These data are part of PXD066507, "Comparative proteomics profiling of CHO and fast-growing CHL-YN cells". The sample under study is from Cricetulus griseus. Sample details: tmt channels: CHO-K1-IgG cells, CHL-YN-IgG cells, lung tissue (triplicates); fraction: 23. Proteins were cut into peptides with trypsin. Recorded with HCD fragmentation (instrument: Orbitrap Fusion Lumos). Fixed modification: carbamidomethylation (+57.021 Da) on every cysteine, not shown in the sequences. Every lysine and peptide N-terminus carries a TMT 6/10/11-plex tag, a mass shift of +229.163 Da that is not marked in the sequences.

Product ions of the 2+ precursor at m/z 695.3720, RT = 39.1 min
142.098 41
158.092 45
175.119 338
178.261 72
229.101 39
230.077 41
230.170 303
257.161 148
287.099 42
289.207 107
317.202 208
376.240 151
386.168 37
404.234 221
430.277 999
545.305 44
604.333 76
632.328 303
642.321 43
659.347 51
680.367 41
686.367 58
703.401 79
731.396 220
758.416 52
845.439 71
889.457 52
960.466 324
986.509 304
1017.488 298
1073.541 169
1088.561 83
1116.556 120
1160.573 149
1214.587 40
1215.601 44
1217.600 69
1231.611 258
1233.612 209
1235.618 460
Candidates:
* SSPMVNDGVVR (prob. 0.99)
PTMs: only the fixed ones | Elemental formula: C55[13C]4H101N16[15N]O19S | Bonds covered: 10 of 10 | Neutral mass: 1388.729 Da | Order taken from the database: none
Annotation:
142.098 41 ?
158.092 45 y(1)-NH3
175.119 338 y(1)
178.261 72 ?
229.101 39 int. PM
230.077 41 int. ND
230.170 303 whole tag
257.161 148 y(2)-NH3
287.099 42 int. NDG
289.207 107 a(1)
317.202 208 b(1)
376.240 151 a(2)
386.168 37 int. VNDG
404.234 221 b(2)
430.277 999 y(4)
545.305 44 y(5)
604.333 76 a(4)
632.328 303 b(4)
642.321 43 y(6)-NH3
659.347 51 y(6)
680.367 41 ?
686.367 58 precursor-H2O 2+
703.401 79 a(5)
731.396 220 b(5)
758.416 52 y(7)
845.439 71 b(6)
889.457 52 y(8)
960.466 324 b(7)
986.509 304 y(9)
1017.488 298 b(8)
1073.541 169 y(10)
1088.561 83 a(9)
1116.556 120 b(9)
1160.573 149 ?
1214.587 40 ?
1215.601 44 ?
1217.600 69 ?
1231.611 258 ?
1233.612 209 ?
1235.618 460 ?